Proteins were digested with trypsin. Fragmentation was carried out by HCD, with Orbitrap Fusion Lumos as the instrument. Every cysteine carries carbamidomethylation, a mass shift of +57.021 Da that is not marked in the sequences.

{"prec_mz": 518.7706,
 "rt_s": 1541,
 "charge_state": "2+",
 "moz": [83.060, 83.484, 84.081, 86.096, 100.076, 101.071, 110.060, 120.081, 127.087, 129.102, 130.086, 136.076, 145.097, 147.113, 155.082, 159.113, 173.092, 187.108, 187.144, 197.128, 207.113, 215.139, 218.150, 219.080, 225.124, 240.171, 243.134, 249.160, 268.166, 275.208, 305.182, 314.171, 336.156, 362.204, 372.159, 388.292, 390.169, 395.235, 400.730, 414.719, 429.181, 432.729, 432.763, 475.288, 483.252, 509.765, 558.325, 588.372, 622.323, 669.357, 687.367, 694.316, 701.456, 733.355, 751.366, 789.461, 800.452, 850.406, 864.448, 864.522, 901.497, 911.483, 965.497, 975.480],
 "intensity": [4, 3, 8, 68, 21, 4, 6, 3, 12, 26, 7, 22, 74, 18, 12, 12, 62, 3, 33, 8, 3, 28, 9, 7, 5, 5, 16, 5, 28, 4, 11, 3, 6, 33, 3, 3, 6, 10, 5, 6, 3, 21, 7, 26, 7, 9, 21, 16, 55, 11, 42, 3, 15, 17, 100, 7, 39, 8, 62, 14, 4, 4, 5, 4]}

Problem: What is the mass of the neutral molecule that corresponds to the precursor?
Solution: The expression (m/z − 1.00728) × 2 evaluates to 1035.527 Da.

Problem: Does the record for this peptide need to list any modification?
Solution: Yep: oxidation on M5.

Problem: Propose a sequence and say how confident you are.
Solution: ATLEM[Oxidation]LGSAK (0.99)

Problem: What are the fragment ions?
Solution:
- 147.113: y1
- 218.150: y2
- 305.182: y3
- 362.204: y4
- 475.288: y5
- 622.323: y6
- 751.366: y7
- 864.448: y8
- 432.729: y8^2
- 965.497: y9
- 483.252: y9^2
- 173.092: b2
- 129.102: y1-18
- 130.086: y1-17
- 558.325: y6-64
- 687.367: y7-64
- 733.355: y7-18
- 800.452: y8-64
- 400.730: y8-64^2
- 901.497: y9-64
- 155.082: b2-18
- 268.166: b3-18
- 145.097: a2
- 509.765: p-18^2
- 187.144: internal TL-28
- 197.128: internal TL-18
- 215.139: internal TL
- 225.124: internal LE-18
- 243.134: internal LE
- 372.159: internal LEM[Oxidation]-18
- 390.169: internal LEM[Oxidation]
- 84.081: K-17 immonium
- 86.096: L/I immonium
Likely also present: TAYLAELKK (2+, m/z 518.81): y2 275.208, b3 336.156, y3 388.292, y5 588.372, y6 701.456, y7 864.522